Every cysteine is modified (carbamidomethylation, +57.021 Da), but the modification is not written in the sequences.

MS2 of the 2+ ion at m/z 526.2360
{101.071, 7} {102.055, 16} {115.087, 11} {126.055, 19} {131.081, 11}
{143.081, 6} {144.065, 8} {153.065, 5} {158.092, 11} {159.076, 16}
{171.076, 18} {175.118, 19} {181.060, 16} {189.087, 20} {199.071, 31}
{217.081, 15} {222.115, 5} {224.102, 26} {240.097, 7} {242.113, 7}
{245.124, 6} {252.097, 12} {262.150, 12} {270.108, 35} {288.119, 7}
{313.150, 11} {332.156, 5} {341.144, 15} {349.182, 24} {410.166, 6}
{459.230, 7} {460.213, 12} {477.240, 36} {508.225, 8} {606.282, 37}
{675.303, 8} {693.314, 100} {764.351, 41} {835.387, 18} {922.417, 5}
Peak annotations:
- imm Q, 101.071
- a1, 102.055
- internal AA-CO, 115.087
- internal SA-CO, 131.081
- internal AA, 143.081
- y1-NH3, 158.092
- internal SA, 159.076
- y1, 175.118
- a2, 189.087
- b2-H2O, 199.071
- b2, 217.081
- y2-NH3, 245.124
- y2, 262.150
- b3-H2O, 270.108
- b3, 288.119
- y3-NH3, 332.156
- b4-H2O, 341.144
- y3, 349.182
- y4-H2O, 459.230
- y4-NH3, 460.213
- y4, 477.240
- y5, 606.282
- y6-H2O, 675.303
- y6, 693.314
- y7, 764.351
- y8, 835.387
- y9, 922.417
Candidates, best first:
- ESAASEQSSR, 99%
Modifications: none; Formula: C39H66N14O20; Calculated monoisotopic mass: 1050.4578 Da; Intensity explained: 78%; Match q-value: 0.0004; Observed mass: 1050.457 Da; Order not fixed by the main ion series: none

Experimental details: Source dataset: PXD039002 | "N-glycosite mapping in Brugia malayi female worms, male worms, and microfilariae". Organism: Brugia malayi. Experimental condition: material: microfilariae; time: microfilariae; treatment: PNGase F deglycosylation in 18O water; extract: total tryptic peptides (no enrichment). Proteins were cut into peptides with trypsin. Tandem mass spectra were obtained on Q Exactive by means of HCD fragmentation.